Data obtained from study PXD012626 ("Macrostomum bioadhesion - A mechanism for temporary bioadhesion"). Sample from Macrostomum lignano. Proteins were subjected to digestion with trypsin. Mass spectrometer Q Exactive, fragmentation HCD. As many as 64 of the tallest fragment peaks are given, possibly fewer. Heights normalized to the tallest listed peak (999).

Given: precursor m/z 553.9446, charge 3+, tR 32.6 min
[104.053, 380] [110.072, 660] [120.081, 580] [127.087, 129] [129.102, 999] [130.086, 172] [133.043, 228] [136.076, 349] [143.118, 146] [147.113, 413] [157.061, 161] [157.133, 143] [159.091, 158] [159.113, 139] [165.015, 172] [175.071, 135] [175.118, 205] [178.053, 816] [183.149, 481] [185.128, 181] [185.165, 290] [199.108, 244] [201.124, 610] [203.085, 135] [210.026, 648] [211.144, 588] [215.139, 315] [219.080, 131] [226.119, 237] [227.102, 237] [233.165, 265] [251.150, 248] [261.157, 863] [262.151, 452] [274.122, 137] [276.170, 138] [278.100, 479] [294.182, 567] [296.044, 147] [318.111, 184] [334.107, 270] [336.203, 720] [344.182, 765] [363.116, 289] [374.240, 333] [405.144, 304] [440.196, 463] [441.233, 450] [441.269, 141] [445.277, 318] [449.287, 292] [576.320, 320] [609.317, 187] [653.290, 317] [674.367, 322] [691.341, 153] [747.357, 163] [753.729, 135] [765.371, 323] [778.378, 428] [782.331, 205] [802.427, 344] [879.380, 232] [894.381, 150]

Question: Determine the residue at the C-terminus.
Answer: K (lysine).

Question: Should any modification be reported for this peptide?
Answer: Yes. Modification entry: carbamidomethylation on C5.

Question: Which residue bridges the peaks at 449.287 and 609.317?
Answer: Subtraction gives 160.030, which matches the residue mass of cysteine (C) with carbamidomethylation (160.031).

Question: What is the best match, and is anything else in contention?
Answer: VVHLC(+57.02)SSVSDMALNK
ID confidence: very strong
Close rivals: none in contention

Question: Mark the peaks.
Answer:
mz,ion
147.113,y1
261.157,y2
374.240,y3
445.277,y4
576.320,y5
691.341,y6
778.378,y7
336.203,b3
449.287,b4
609.317,b5
129.102,y1-18
130.086,y1-17
765.371,b7-18
318.111,internal DMA
334.107,internal SDM
405.144,internal SDMA
104.053,imm(M)
110.072,imm(H)
133.043,imm(C(cam))

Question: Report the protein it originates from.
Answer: carbonyl reductase (NADPH) (A0A1I8HMV1), residues 137 to 151 (shared; other genes: 7).

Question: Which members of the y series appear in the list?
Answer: y1, y2, y3, y4, y5, y6 and y7.

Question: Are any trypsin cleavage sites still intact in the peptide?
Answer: It has none.

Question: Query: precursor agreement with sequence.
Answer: Taking 553.9446 as the calculated m/z, the error equals 0.0 ppm.